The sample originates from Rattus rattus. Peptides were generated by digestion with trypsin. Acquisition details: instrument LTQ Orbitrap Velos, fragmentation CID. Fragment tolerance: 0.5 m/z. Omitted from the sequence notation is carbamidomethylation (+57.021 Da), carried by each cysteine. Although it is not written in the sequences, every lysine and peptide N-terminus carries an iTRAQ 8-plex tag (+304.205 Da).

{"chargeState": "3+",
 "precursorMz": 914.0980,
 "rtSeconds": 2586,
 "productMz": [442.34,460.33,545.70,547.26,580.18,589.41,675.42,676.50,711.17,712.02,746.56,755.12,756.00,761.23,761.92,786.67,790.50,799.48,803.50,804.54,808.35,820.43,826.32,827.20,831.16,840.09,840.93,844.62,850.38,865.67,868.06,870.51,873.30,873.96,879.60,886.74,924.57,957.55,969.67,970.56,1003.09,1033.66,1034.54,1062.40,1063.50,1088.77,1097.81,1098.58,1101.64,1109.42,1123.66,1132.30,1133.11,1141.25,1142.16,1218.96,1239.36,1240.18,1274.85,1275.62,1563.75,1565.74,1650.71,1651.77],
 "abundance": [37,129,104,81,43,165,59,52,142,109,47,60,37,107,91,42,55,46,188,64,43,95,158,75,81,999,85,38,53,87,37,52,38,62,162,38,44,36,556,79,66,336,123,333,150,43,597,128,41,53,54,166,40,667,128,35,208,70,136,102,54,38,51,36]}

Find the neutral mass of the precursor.
2739.272 Da, obtained as 3 × (m/z − 1.00728).

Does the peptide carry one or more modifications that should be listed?
Yes. Modification(s): oxidation on M10.

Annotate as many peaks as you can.
460.33 is y5; 547.26 is y6 +S; 675.42 is y7 +Q; 803.50 is y8 +Q; 1062.40 is y10 +CV; 1563.75 is y15; 1650.71 is y16 +S; 545.70 is b7++; 589.41 is b8++ +S; 761.92 is b11++ +PM[+15.9949]T; 790.50 is b12++ +G; 840.09 is b13++ +V; 969.67 is b15++ +CV; 1097.81 is b17++ +QQ; 1141.25 is b18++ +S; 1239.36 is b20++ +PV; 442.34 is y5-H2O; 831.16 is b13-H2O++; 1088.77 is b17-H2O++; 1132.30 is b18-H2O++; 1274.85 is b21++ or b9; 804.54 is y8 isotope; 1063.50 is y10 isotope; 1651.77 is y16 isotope

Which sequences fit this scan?
QGADREESPM[+15.9949]TGVCVQQSPVASS
Certainty: secure

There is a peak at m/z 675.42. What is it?
That's y7 at m/z 675.42, in other words the last 7 residues (QSPVASS), charge 1+.

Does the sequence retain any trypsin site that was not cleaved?
1 altogether: after R5.

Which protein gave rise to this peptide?
Dual specificity tyrosine-phosphorylation-regulated kinase 1A (Dyrk1a, Q63470, Rattus norvegicus), residues 741 to 763.